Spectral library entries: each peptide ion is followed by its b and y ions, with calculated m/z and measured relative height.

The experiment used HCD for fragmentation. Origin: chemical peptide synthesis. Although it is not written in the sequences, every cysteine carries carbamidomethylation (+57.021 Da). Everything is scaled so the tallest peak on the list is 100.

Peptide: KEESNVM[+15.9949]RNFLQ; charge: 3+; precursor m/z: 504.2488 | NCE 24
147.0764  58 [y1], 258.1448  1 [b2], 260.1605  6 [y2], 294.6348  1 [b5++],
387.1874  1 [b3], 407.2289  1 [y3], 462.2420  2 [y7++], 474.2195  1 [b4],
521.2719  1 [y4], 552.7587  9 [b9++], 588.2624  5 [b5], 626.2930  55 [b10++],
627.3008  9 [y10++], 677.3729  2 [y5], 682.8350  100 [b11++], 687.3308  1 [b6],
824.4083  4 [y6]

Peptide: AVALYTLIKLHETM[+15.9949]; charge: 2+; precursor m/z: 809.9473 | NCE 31
166.0532  14 [y1], 171.1128  33 [b2], 242.1499  100 [b3], 267.1009  23 [y2],
355.2340  32 [b4], 396.1435  4 [y3], 500.7784  2 [y8++], 518.2973  8 [b5],
533.2025  26 [y4], 551.3022  5 [y9++], 612.3792  4 [b11++], 619.3450  8 [b6],
632.8339  17 [y10++], 646.2865  18 [y5], 676.9005  6 [b12++], 689.3760  14 [y11++],
724.8945  21 [y12++], 727.4243  5 [b13++], 732.4291  8 [b7], 774.3815  32 [y6],
845.5131  4 [b8], 887.4655  34 [y7], 1000.5496  19 [y8], 1086.6921  8 [b10],
1101.5973  42 [y9], 1223.7511  5 [b11], 1264.6606  36 [y10], 1352.7937  5 [b12],
1377.7446  7 [y11], 1448.7817  6 [y12]

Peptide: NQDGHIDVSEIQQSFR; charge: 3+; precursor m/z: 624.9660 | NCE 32
175.1190  38 [y1], 243.1088  7 [b2], 322.1874  12 [y2], 389.7140  6 [y6++],
390.6672  5 [b7++], 409.2194  32 [y3], 483.7174  3 [b9++], 537.2780  53 [y4],
548.2387  3 [b10++], 552.2161  9 [b5], 665.3365  100 [y5], 729.8704  2 [y12++],
778.4206  43 [y6], 780.3271  14 [b7], 815.8947  7 [y14++], 879.3955  17 [b8],
907.4632  17 [y7], 966.4276  8 [b9], 994.4952  23 [y8], 1093.5636  7 [y9],
1095.4701  21 [b10], 1208.5542  16 [b11], 1208.5906  16 [y10], 1321.6747  4 [y11]

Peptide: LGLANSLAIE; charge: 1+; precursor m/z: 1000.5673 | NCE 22
148.0604  1 [y1], 261.1445  1 [y2], 284.1969  1 [b3], 332.1816  1 [y3],
355.2340  2 [b4], 445.2657  1 [y4], 469.2769  9 [b5], 532.2977  2 [y5],
556.3090  13 [b6], 646.3406  8 [y6], 669.3930  35 [b7], 717.3777  5 [y7],
740.4301  77 [b8], 830.4618  3 [y8], 853.5142  100 [b9], 887.4833  1 [y9]